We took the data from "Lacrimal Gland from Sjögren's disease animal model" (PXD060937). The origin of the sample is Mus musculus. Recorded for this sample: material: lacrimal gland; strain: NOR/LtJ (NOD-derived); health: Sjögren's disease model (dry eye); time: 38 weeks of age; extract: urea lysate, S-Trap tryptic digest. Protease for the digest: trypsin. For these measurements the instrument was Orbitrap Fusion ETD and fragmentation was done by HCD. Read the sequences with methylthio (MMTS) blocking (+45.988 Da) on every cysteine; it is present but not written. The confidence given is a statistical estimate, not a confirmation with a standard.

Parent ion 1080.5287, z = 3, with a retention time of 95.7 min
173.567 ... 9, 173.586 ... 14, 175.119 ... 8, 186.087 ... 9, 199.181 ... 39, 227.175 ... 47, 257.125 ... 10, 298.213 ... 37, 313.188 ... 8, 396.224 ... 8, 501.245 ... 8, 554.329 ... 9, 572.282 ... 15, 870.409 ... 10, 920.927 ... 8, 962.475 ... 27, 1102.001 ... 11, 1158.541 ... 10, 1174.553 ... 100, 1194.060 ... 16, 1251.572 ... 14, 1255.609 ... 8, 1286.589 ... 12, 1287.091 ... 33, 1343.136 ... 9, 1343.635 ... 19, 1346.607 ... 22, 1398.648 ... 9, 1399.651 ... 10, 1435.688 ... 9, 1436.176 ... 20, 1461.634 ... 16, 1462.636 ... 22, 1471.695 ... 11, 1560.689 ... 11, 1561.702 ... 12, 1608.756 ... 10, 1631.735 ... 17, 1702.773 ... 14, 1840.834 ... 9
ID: LLAAGQLADALSQ(+0.98)FHAAVDGDPDNYIAYYR
Confidence in the match: likely
Annotated peaks: 175.12 y1 | 501.25 y3 | 572.28 y4 | 962.48 y7 | 1174.55 y9 | 1346.61 y11 | 1461.63 y12 | 1560.69 y13 | 1631.74 y14 | 1702.77 y15 | 1102.00 y19++ | 1158.54 y20++ | 1194.06 y21++ | 1251.57 y22++ | 1287.09 y23++ | 1343.64 y24++ | 1436.18 y26++ | 1471.70 y27++ | 227.18 b2 | 298.21 b3 | 554.33 b6 | 1398.65 y25-H2O++ | 199.18 a2 | 186.09 internal GQ | 257.13 internal AGQ | 313.19 internal QLA | 1462.64 y12 isotope | 1561.70 y13 isotope